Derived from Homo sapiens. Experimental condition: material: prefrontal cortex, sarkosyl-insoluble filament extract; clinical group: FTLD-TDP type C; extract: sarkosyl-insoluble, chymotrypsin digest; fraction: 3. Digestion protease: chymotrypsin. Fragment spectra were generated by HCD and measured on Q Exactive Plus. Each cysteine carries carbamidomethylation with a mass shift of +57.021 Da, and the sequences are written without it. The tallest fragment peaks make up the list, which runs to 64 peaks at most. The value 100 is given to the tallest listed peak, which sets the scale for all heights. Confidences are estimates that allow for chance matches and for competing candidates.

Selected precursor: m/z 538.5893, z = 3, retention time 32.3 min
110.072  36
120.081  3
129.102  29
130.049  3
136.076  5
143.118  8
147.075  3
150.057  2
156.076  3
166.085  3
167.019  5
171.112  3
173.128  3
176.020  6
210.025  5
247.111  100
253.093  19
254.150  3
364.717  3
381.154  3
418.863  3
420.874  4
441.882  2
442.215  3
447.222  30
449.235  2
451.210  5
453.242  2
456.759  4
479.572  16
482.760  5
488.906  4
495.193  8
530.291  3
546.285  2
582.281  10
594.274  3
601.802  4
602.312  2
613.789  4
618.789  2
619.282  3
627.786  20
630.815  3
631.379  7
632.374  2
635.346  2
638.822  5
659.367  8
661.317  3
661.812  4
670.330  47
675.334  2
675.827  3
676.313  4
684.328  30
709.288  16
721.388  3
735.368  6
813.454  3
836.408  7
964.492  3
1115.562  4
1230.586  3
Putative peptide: HDQNVDKRTCIPM, 99%
Monoisotopic mass: 1612.7450 Da
Matched intensity: 44%
Species: Homo sapiens
Measured neutral mass: 1612.746 Da
Cleavage: one end was not made by the enzyme
Ion assignments:
immonium H 110.072
y1+ 150.057
y2+ 247.111
b2+ 253.093
b3+ 381.154
y7++ 453.242
b4+ 495.193
KRTC internal 546.285
b10-H2O++ 618.789
b10-NH3++ 619.282
b10++ 627.786
b11++ 684.328
b6+ 709.288